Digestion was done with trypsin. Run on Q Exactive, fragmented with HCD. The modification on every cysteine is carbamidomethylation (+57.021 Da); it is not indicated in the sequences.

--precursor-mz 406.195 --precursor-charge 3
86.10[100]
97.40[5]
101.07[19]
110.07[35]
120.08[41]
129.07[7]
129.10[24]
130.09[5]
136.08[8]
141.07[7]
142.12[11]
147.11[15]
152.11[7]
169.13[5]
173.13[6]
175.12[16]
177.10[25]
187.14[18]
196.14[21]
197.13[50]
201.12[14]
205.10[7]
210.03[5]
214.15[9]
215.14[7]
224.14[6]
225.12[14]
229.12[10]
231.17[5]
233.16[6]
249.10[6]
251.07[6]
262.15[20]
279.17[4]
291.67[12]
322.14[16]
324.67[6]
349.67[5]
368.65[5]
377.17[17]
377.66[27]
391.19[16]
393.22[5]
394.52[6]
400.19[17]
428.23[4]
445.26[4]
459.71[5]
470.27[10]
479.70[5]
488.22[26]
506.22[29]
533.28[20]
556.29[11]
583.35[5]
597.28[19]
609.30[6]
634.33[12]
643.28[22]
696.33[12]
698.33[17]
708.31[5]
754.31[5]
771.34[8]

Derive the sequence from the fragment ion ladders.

The 3+ precursor at m/z 406.195 corresponds to a neutral mass of 1215.563 Da.

Reading from the C-terminal end, the y series starts at water plus a proton (19.018):
y1 175.12: +156.10 = R
y2 262.15: +87.03 = S
y3 391.19: +129.04 = E
y4 506.22: +115.03 = D
y5 643.28: +137.06 = H
y6 771.34: +128.06 = Q
What remains between the final y ion and the whole peptide (MH+)? 445.23 = an unassigned stretch

Sequence with mass gaps: {445.23}QHDESR.

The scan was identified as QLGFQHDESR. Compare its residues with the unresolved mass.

QLGF accounts for the 445.23 gap (calc. 445.233).
The peptide's calculated mass is 1215.563 Da.

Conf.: very high
Assigned peaks: 86.10 is imm L/I, 101.07 is a1, 110.07 is imm H, 120.08 is imm F, 175.12 is y1, 177.10 is int GF-CO, 205.10 is int GF, 214.15 is a2, 224.14 is b2-H2O, 225.12 is b2-NH3, 262.15 is y2, 322.14 is y5++, 377.17 is y6-H2O++, 377.66 is y6-NH3++, 391.19 is y3, 400.19 is prec-H2O+++, 428.23 is b4-H2O, 459.71 is y7++, 479.70 is y8-NH3++, 488.22 is y8++, 506.22 is y4, 556.29 is b5-H2O, 643.28 is y5, 754.31 is y6-NH3, 771.34 is y6